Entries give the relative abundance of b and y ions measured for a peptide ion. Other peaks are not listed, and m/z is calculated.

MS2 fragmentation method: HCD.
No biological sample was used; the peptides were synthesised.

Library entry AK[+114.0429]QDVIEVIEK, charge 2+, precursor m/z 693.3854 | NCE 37
147.113 58 y1
276.155 84 y2
314.182 48 b2
389.239 100 y3
442.241 48 b3
488.308 81 y4
617.350 61 y5
656.336 27 b5
730.435 63 y6
769.420 20 b6
829.503 38 y7
898.463 25 b7
944.530 73 y8
997.531 19 b8
1072.589 77 y9

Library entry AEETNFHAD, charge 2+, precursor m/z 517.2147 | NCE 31
134.045 3 y1
201.087 100 b2
205.082 5 y2
330.130 10 b3
342.141 46 y3
352.654 4 y6^2
431.177 2 b4
489.209 24 y4
603.252 25 y5
704.300 45 y6
833.342 72 y7
962.385 6 y8

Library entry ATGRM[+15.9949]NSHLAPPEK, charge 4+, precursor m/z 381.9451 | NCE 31
147.113 39 y1
173.092 13 b2
235.634 10 y4^2
276.155 8 y2
324.150 47 b6^2
328.828 3 b9^3
373.208 36 y3
396.224 6 y7^2
436.196 14 b8^2
439.740 2 y8^2
451.563 16 y12^3
470.261 100 y4
485.245 21 y13^3
492.738 53 b9^2
496.762 3 y9^2
528.256 11 b10^2
541.298 30 y5
654.382 15 y6
727.364 1 y13^2
734.325 4 b7
791.441 4 y7
871.384 1 b8
984.468 9 b9

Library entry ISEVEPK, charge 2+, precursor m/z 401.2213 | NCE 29
147.113 10 y1
201.123 14 b2
244.166 100 y2
330.166 2 b3
373.208 6 y3
472.277 16 y4
601.319 24 y5
688.351 98 y6

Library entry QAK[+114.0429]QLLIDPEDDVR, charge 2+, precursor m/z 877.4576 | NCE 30
175.119 5 y1
200.103 1 b2
274.187 34 y2
389.214 8 y3
442.241 18 b3
504.241 5 y4
570.299 2 b4
633.284 1 y5
730.337 100 y6
777.910 3 y12^2
796.468 2 b6
813.428 2 y13^2
845.364 42 y7
909.552 2 b7
958.448 34 y8
1071.532 36 y9
1184.616 24 y10
1312.674 13 y11

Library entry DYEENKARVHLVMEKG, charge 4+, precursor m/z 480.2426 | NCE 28
204.134 8 y2
279.098 10 b2
333.177 3 y3
338.689 3 y6^2
414.867 2 b10^3
423.248 2 y11^3
452.562 3 b11^3
461.263 8 y12^3
464.217 20 y4
485.584 2 b12^3
504.277 15 y13^3
547.291 100 y14^3
563.286 11 y5
570.321 5 y10^2
572.279 3 b14^3
601.645 13 y15^3
621.797 25 b10^2
676.370 2 y6
678.339 11 b11^2
691.390 3 y12^2

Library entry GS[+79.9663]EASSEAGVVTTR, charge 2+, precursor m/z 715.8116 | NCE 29
175.119 9 y1
276.167 8 y2
354.070 4 b3
377.214 36 y3
476.283 55 y4
575.351 12 y5
632.373 87 y6
703.410 96 y7
832.452 48 y8
919.484 79 y9
1006.516 100 y10
1077.553 40 y11

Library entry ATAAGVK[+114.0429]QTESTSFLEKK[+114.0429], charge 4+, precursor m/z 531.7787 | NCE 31
173.092 90 b2
244.129 16 b3
261.156 39 y1
315.166 16 b4
389.251 45 y2
518.293 72 y3
527.282 22 y8^2
536.275 8 b10^2
631.377 100 y4
778.446 73 y5
865.478 58 y6
905.471 24 y14^2
966.525 21 y7
1053.557 30 y8

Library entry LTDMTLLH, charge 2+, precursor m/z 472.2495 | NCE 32
156.077 100 y1
215.139 31 b2
269.161 51 y2
330.166 12 b3
382.245 15 y3
461.206 17 b4
483.293 20 y4
562.254 7 b5
614.333 22 y5
675.338 4 b6
729.360 45 y6

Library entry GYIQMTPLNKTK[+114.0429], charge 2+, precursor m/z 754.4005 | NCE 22
221.092 7 b2
261.156 16 y1
334.176 14 b3
462.235 15 b4
490.298 6 y3
587.816 19 y9^2
593.275 16 b5
604.341 8 y4
644.358 20 y10^2
694.323 43 b6
725.890 12 y11^2
814.478 100 y6
915.526 47 y7
1046.566 40 y8
1146.598 6 b10
1174.625 20 y9
1247.645 18 b11

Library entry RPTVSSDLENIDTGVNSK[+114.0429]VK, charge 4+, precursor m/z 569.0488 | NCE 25
147.113 9 y1
246.181 7 y2
254.161 8 b2
271.158 5 b5^2
345.201 6 y5^2
355.209 8 b3
372.188 19 b7^2
423.246 4 y7^2
428.730 10 b8^2
430.233 4 y11^3
454.277 35 b4
473.769 12 y8^2
488.319 6 y3
493.251 14 b9^2
531.283 25 y9^2
541.309 17 b5
549.285 4 y14^3
550.273 17 b10^2
575.351 13 y4
587.825 14 y10^2
606.815 7 b11^2
607.306 5 y16^3
628.341 13 b6
644.846 43 y11^2
689.394 42 y5
709.368 44 y12^2
714.852 8 b13^2
743.368 100 b7
765.910 17 y13^2
788.462 8 y6
823.423 10 y14^2
845.484 22 y7
856.452 36 b8
866.939 8 y15^2
910.455 5 y16^2
946.532 16 y8
985.495 13 b9
1061.559 30 y9
1099.538 8 b10

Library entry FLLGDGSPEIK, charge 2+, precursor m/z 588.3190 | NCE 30
147.113 6 y1
260.197 7 y2
261.160 73 b2
374.244 4 b3
431.265 2 b4
458.243 7 y9^2
486.292 22 y4
573.324 4 y5
630.346 21 y6
745.373 16 y7
802.394 85 y8
915.478 100 y9
1028.562 5 y10